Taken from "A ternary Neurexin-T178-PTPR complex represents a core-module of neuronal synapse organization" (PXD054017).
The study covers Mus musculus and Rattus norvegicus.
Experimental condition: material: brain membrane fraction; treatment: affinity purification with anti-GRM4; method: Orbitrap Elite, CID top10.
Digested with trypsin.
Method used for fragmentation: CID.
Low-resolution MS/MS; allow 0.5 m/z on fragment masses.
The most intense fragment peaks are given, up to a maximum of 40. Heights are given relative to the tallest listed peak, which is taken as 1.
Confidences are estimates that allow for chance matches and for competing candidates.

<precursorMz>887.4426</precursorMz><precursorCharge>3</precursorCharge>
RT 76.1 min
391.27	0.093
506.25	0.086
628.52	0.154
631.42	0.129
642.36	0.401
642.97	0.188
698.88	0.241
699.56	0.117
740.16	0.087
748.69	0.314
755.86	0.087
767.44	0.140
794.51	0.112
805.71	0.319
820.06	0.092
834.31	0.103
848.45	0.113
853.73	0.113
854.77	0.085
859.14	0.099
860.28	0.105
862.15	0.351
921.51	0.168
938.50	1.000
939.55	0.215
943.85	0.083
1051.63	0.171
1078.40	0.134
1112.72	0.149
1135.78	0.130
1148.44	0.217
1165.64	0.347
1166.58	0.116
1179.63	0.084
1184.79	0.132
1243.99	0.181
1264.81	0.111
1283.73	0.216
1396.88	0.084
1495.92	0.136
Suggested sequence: RTM[+15.9949]IIYFDQVLVNIGNNFDSER
Est. probability: 99%
Close rivals: none
Modified residues: oxidation on M3; Elemental formula: C117H182N32O37S; Monoisotopic mass: 2659.3064 Da; Precursor mass error: -0.2 ppm; Intensity explained: 74%; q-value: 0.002; Neutral mass: 2659.306 Da; Termini: one end was not made by the enzyme; Order not shown by the fragments: R1-I5, F7-Q9, G15-N16, N17-F18, S20-R22
Peak identities: 938.50 y8; 642.36 b10++; 862.15 b14++; 1165.64 y10; 805.71 b13++; 748.69 b12++; 698.88 b11++; 1283.73 b10; 939.55 y8 isotope; 1243.99 b21++ or y21-H2O++; 1051.63 y9; 921.51 y8-NH3; 767.44 y6; 1495.92 b12; 1078.40 b18++; 1184.79 b9; 1135.78 b19++; 631.42 b5; 1166.58 y10 isotope; 794.51 b6; 1264.81 y11; 391.27 y3; 506.25 y4; 1396.88 b11